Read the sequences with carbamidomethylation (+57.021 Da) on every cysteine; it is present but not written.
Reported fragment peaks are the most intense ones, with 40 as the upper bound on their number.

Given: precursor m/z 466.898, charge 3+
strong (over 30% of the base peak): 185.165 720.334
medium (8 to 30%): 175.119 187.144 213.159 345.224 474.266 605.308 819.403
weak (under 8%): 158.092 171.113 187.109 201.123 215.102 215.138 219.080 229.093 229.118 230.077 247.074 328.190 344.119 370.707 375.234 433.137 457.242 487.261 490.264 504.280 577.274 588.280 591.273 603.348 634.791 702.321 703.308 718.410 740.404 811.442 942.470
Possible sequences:
#1 IDNNMAHIDLSR, 0.90
Mods: none | Chemical formula: C57H95N19O20S | Calculated mass: 1397.6721 Da | Bond coverage: 7 of 11 | Neutral mass: 1397.672 Da | Order not fixed by the main ion series: I1-D2, N3-M5, L10-S11
Peak annotations:
y1	175.119
y6	740.404
y7	811.442
y5	603.348
y3	375.234
y4	490.264
y1-NH3	158.092
y6^2+	370.707
a2	201.123
y10-NH3^2+	577.274
b2	229.118
y11-NH3^2+	634.791
Probable second peptide in the scan: LVDMEGIR (2+, m/z 466.75): b2 213.159, y3 345.224, y4 474.266, y5 605.308, y6 720.334, y7 819.403

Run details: Organism of origin: Cupriavidus metallidurans CH34. Experimental condition: medium: Tris-buffered mineral salt medium with sodium gluconate. The protease used was trypsin. Instrument and fragmentation method: Orbitrap Exploris 480, HCD.